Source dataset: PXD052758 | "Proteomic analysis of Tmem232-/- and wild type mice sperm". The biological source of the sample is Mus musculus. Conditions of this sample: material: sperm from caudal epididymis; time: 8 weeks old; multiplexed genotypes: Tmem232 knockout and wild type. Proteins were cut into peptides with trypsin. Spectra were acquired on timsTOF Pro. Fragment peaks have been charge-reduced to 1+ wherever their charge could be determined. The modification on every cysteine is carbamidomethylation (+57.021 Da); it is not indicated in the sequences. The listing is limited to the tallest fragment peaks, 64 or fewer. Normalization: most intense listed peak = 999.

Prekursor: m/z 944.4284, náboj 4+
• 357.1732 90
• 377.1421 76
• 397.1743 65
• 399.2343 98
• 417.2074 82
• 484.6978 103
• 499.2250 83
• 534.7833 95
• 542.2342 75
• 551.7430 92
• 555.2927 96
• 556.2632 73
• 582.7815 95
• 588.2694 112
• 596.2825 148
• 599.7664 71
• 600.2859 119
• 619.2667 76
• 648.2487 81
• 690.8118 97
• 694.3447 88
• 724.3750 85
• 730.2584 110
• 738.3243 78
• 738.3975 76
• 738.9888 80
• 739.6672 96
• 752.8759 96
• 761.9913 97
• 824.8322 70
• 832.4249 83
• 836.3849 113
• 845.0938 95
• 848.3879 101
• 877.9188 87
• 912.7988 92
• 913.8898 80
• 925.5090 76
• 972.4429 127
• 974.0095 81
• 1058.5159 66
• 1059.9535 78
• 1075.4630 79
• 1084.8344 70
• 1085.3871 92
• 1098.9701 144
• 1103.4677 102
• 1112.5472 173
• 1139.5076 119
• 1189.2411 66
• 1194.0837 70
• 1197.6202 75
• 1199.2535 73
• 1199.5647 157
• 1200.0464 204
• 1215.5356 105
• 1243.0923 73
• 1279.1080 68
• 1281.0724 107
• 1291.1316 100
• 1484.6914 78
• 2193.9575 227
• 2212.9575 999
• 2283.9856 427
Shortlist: {"EGNELYHCVIYLAPGDYHCFHSPTDWTISHR": "60%"}
Measured neutral mass: 3773.684 Da
Annotated peaks:
- int NEL, 357.1732
- b9++, 551.7430
- b10-NH3++, 599.7664
- y10++, 600.2859
- int PGDYHC, 730.2584
- y18+++, 738.3243
- y19+++, 761.9913
- y15++, 972.4429
- y9, 1112.5472
- y10, 1199.5647
- b10, 1215.5356
- y18, 2212.9575
- y19, 2283.9856